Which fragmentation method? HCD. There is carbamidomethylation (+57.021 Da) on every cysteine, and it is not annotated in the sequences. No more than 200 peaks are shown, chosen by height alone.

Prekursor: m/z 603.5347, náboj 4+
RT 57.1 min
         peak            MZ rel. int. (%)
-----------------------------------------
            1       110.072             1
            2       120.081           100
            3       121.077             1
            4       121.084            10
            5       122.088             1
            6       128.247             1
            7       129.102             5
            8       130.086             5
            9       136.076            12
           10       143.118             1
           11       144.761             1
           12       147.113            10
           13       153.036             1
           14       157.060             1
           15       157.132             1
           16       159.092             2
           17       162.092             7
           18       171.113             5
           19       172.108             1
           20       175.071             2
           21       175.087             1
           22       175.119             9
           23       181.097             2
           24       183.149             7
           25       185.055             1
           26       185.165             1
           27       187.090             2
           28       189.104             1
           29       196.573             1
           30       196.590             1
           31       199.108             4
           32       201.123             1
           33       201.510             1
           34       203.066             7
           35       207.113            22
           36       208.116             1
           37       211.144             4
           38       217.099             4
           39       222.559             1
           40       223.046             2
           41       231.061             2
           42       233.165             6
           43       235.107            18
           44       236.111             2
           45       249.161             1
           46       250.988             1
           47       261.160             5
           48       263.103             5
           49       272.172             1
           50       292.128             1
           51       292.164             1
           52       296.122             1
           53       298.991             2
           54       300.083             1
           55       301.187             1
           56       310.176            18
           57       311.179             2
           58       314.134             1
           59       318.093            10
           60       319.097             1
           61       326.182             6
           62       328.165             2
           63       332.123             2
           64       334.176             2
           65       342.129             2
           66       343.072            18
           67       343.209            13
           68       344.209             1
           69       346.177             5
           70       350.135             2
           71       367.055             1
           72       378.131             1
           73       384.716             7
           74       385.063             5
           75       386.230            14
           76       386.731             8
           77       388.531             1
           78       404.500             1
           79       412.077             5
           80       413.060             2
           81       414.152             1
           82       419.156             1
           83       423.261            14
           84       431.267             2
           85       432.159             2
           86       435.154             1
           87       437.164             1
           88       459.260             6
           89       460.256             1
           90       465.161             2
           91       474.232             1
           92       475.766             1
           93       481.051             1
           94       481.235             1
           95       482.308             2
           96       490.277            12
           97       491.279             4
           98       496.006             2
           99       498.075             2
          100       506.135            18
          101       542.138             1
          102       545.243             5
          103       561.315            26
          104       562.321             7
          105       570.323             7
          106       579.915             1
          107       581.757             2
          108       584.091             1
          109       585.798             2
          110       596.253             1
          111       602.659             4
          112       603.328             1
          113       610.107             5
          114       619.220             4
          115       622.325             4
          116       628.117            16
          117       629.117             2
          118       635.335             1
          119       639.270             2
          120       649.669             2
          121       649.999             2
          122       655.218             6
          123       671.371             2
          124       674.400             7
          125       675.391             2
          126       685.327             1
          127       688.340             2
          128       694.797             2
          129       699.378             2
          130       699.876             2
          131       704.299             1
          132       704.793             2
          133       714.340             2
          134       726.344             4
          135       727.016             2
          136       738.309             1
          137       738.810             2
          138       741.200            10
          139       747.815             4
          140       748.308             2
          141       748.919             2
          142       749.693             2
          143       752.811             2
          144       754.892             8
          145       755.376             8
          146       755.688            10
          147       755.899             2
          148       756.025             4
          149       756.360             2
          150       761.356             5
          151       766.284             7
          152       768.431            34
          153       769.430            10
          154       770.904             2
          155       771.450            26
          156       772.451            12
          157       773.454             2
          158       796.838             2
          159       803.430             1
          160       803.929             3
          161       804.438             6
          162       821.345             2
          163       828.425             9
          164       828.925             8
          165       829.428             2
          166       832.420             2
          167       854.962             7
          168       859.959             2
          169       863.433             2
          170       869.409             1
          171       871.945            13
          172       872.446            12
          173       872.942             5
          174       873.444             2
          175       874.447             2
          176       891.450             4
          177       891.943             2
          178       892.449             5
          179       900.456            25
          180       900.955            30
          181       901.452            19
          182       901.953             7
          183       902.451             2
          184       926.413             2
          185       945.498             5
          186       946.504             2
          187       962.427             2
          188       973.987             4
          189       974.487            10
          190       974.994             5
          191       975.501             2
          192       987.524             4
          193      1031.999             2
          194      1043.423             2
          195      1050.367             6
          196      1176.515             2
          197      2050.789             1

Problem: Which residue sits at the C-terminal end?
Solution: R, arginine.

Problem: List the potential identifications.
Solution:
1. FSDDFGSFMRPHSEPLAFPAR | 99%

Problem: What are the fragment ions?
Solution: 120.08 is Imm-F | 900.96 is y16^2+ isotope | 561.32 is y5 | 771.45 is y7 | 900.46 is y16^2+ | 207.11 is a2 | 901.45 is y16^2+ 2nd isotope | 235.11 is b2 | 386.23 is y7^2+ | 343.21 is y3 | 871.95 is y15^2+ | 490.28 is y4 | 872.45 is y15^2+ isotope | 772.45 is y7 isotope | 318.09 is int(SDD) | 121.08 is Imm-F isotope | 974.49 is y17^2+ isotope | 828.43 is y14^2+ | 175.12 is y1 | 828.93 is y14^2+ isotope | 754.89 is y13^2+ | 386.73 is y7^2+ isotope | 674.40 is y6 | 901.95 is y16^2+ 3rd isotope | 562.32 is y5 isotope | 183.15 is int(PL-CO) | 203.07 is int(SD) | 326.18 is y3-NH3 | 974.99 is y17^2+ 2nd isotope | 872.94 is y15^2+ 2nd isotope | 263.10 is int(DF) | 987.52 is y9 | 973.99 is y17^2+ | 211.14 is int(PL) | 726.34 is y19^3+ | 891.45 is y16-H2O^2+ | 217.10 is b2-H2O | 491.28 is y4 isotope | 747.82 is b13-NH3^2+ | 465.16 is b4 | 649.67 is y17^3+ | 829.43 is y14^2+ 2nd isotope | 231.06 is int(DD) | 650.00 is y17^3+ isotope | 873.44 is y15^2+ 3rd isotope | 891.94 is y16-H2O^2+ isotope | 350.14 is b3 | 975.50 is y17^2+ 3rd isotope | 236.11 is b2 isotope | 863.43 is y15-NH3^2+ | 773.45 is y7 2nd isotope | 175.07 is int(SD-CO) | 332.12 is b3-H2O | 579.92 is b15^3+ | 437.16 is a4 | 208.12 is a2 isotope | 344.21 is y3 isotope | 110.07 is Imm-H | 704.30 is b12-NH3^2+ | 314.13 is int(SEP) | 435.15 is int(DDFG) | 172.11 is y3^2+ | 185.06 is int(SD-H2O) | 300.08 is int(SDD-H2O) | 319.10 is int(SDD) isotope | 292.13 is int(FGS) | 378.13 is int(DDF) | 296.12 is int(SEP-H2O) | 122.09 is Imm-F 2nd isotope

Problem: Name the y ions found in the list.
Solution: y1, y3, y4, y5, y6, y7, y9, y13, y14, y15, y16, y17 and y19.

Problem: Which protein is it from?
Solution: Heat shock protein beta-7 (HSPB7, Q9UBY9), residues 48 to 68.

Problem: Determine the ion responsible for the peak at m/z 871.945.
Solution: Identity of m/z 871.945: y15^2+ - the last 15 residues (SFMRPHSEPLAFPAR), charge 2+.